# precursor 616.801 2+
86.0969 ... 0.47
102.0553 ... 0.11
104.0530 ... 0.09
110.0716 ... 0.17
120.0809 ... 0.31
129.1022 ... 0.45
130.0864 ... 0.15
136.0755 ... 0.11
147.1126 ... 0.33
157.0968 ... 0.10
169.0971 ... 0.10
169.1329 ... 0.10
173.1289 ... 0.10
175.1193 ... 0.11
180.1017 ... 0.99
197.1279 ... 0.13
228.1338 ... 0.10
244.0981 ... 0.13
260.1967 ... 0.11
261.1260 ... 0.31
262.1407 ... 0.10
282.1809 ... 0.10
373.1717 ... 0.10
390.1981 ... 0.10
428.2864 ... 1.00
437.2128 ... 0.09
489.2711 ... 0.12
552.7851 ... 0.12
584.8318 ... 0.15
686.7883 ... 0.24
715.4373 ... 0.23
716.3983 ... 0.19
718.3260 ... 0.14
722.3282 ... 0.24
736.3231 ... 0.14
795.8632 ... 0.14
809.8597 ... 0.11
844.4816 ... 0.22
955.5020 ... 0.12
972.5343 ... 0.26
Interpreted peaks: y1 = 147.1126, y2 = 262.1407, y3 = 390.1981, y4 = 489.2711, y6 = 716.3983, y1-H2O = 129.1022, y1-NH3 = 130.0864, y3-NH3 = 373.1717, L/I immonium = 86.0969, E immonium = 102.0553
Ranked matches:
1. GCENLNLVQDK | 0.99
Elemental formula: C50H85N15O19S
Calculated mass: 1231.5867 Da
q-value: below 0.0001
Neutral mass: 1231.587 Da
Order taken from the database: G1-L5, N6-L7
Probable co-eluting peptide: IM(ox)QETSVPALK [z=2] - y2 = 260.1967, b2 = 261.1260, y4 = 428.2864, y7 = 715.4373, y8 = 844.4816, y9 = 972.5343

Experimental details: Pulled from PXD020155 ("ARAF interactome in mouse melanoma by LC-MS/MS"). The sample derives from Mus musculus. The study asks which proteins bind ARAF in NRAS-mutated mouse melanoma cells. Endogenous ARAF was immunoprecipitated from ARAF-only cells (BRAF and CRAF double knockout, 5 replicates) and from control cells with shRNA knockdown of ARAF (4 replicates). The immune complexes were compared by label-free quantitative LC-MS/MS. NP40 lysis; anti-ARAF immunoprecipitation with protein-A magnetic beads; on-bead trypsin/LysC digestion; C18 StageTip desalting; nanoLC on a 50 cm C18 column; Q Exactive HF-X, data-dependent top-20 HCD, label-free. Sample conditions: strain: NRAS-mutated mouse melanoma cells; material: cultured melanoma cells; medium: HAM F-12 with 10% fetal bovine serum; extract: anti-ARAF immunoprecipitation, on-bead tryptic digest. The digest was prepared with trypsin. The mass spectrometer used was Q Exactive HF-X, with HCD as the fragmentation method.